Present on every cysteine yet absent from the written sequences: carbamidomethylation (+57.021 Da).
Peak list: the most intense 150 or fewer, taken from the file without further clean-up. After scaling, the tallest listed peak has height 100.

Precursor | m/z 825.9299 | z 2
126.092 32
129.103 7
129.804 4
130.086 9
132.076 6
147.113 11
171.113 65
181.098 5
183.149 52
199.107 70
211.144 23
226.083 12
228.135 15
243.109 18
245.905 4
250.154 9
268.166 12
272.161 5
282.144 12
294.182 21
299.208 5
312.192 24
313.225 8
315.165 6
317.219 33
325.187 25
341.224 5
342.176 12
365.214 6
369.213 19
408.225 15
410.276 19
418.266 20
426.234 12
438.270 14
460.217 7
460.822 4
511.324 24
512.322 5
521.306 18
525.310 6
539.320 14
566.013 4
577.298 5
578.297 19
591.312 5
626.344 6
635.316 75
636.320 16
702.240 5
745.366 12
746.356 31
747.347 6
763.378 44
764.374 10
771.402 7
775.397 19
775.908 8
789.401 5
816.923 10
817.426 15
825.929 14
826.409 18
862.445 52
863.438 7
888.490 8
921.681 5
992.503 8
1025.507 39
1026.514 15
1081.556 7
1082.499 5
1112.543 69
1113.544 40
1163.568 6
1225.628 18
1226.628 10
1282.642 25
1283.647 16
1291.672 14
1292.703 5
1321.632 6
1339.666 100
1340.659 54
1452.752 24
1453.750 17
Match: TPIGGLSYVQGCTK(ac)K [confident, 99%]
Monoisotopic mass: 1649.8447 Da
Error: +0.3 ppm
Share of listed intensity explained: 83%
Taxon: Homo sapiens
Fragment ions: y1 = 147.11, y2 = 317.22, y3 = 418.27, y4 = 578.30, y5 = 635.32, y6 = 763.38, y7 = 862.45, y8 = 1025.51, y9 = 1112.54, y10 = 1225.63, y11 = 1282.64, y12 = 1339.67, y13 = 1452.75, y14++ = 775.40, b2 = 199.11, b3 = 312.19, b4 = 369.21, b5 = 426.23, b6 = 539.32, b7 = 626.34, b9 = 888.49, y1-H2O = 129.10, y1-NH3 = 130.09, y2-H2O = 299.21, y6-H2O = 745.37, y6-NH3 = 746.36, b2-H2O = 181.10, b3-H2O = 294.18, b5-H2O = 408.23, b6-H2O = 521.31, b8-H2O = 771.40, a2 = 171.11, a6 = 511.32, prec-H2O++ = 816.92, prec++ = 825.93, int(PI-CO) = 183.15, int(PI) = 211.14, int(VQ) = 228.14, int(PIG) = 268.17, int(TK(ac)) = 272.16, int(GGLS) = 315.17, int(PIGG) = 325.19, int(PIGGL) = 438.27, imm K(ac)-NH3 = 126.09, a6 M+1 = 512.32, y5 M+1 = 636.32, prec-H2O++ M+1 = 817.43, y8 M+1 = 1026.51, y9 M+1 = 1113.54, y10 M+1 = 1226.63, y11 M+1 = 1283.65, y12 M+1 = 1340.66, y13 M+1 = 1453.75

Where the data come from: Biological source: Homo sapiens. Urea lysis, reduction/alkylation, tryptic digestion, acetyl-lysine peptide immunoaffinity enrichment (PTMScan); label-free nanoLC C18 170 min gradient, Q Exactive HF positive-mode DDA top 10. Experimental condition: strain: SGBS; material: differentiating adipocytes (cells); treatment: adipogenic differentiation; extract: acetyl-lysine immunoaffinity enriched peptides. Enzyme used for proteolysis: trypsin. Which instrument? Q Exactive HF.